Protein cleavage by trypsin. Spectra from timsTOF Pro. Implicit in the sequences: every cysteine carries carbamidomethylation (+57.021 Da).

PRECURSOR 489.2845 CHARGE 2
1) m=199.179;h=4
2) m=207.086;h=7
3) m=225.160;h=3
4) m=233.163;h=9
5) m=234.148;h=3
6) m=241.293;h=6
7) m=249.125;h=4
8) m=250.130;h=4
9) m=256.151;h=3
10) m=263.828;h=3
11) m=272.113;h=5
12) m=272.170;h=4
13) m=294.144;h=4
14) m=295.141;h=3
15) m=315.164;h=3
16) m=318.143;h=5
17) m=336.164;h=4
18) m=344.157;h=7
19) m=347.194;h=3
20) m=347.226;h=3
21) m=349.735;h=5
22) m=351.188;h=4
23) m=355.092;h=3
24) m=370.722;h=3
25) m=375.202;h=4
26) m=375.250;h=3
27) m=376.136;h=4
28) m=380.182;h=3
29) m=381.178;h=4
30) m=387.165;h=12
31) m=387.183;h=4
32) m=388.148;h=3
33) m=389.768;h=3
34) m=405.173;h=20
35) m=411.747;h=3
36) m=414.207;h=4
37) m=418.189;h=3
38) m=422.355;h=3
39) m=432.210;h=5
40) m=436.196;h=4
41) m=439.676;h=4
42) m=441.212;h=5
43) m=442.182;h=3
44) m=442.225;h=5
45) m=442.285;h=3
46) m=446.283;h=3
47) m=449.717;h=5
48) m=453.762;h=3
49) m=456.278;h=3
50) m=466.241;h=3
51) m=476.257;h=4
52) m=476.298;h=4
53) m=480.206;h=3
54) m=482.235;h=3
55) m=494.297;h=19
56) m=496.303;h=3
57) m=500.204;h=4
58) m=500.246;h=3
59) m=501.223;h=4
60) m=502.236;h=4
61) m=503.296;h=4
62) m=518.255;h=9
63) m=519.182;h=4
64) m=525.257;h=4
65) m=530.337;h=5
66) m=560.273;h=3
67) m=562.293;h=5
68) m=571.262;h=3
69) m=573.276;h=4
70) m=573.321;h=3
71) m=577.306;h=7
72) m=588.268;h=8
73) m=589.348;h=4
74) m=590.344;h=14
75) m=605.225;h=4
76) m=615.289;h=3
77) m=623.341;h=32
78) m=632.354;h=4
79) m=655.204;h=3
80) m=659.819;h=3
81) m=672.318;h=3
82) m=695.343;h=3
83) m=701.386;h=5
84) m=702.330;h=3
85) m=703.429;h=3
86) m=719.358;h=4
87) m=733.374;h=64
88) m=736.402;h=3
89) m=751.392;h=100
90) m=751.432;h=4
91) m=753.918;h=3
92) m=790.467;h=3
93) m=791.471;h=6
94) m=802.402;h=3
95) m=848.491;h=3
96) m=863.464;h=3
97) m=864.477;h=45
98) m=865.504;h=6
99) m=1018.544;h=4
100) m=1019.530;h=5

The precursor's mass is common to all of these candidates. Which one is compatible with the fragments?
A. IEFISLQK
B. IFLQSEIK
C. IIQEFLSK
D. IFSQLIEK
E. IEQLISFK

The answer is C. Per candidate, the matched b and y ions number 2 for A, 1 for B, 6 for C, 2 for D and 2 for E.

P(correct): 99%
Ion assignments: {"234.148": "y2+", "347.226": "y3+", "494.297": "y4+", "623.341": "y5+", "751.392": "y6+", "864.477": "y7+", "733.374": "y6-H2O+", "199.179": "a2+", "387.165": "internal QEF-H2O", "405.173": "internal QEF", "518.255": "internal IQEF"}